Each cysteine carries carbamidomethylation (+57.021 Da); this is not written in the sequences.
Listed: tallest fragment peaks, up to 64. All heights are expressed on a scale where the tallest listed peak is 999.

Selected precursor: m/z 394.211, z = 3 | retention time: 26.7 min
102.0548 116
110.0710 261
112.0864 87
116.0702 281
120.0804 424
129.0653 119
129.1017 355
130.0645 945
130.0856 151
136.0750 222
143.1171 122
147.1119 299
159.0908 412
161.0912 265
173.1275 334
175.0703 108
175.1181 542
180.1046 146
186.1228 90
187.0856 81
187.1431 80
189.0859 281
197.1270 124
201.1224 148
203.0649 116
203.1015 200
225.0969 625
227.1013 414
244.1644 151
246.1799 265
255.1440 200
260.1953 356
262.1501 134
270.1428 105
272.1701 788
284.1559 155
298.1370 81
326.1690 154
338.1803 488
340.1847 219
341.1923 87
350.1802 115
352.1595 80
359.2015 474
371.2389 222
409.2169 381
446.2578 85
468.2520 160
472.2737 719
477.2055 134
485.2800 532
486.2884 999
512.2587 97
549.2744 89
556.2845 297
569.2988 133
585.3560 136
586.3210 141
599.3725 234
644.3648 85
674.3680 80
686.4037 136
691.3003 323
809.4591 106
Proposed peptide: SHLAWTNVPR
Conf.: 99%
Intensity explained: 30%; Bond coverage: 7 of 9; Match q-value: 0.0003; Protein: thioredoxin-dependent peroxiredoxin (LOC116290923, A0A6P8HMN3); Location: 128-137
Assignments:
mz,ion
110.0710,immonium H
112.0864,immonium R-NH3
159.0908,immonium W
175.1181,y1
186.1228,y3^2+
225.0969,b2
255.1440,y2-NH3
272.1701,y2
338.1803,b3
371.2389,y3
409.2169,b4
468.2520,y4-NH3
485.2800,y4
569.2988,y5-NH3

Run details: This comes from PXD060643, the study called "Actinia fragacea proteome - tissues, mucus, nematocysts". Species sampled: Actinia fragacea. Proteolysis: trypsin. Instrument: Q Exactive HF (fragmentation by HCD).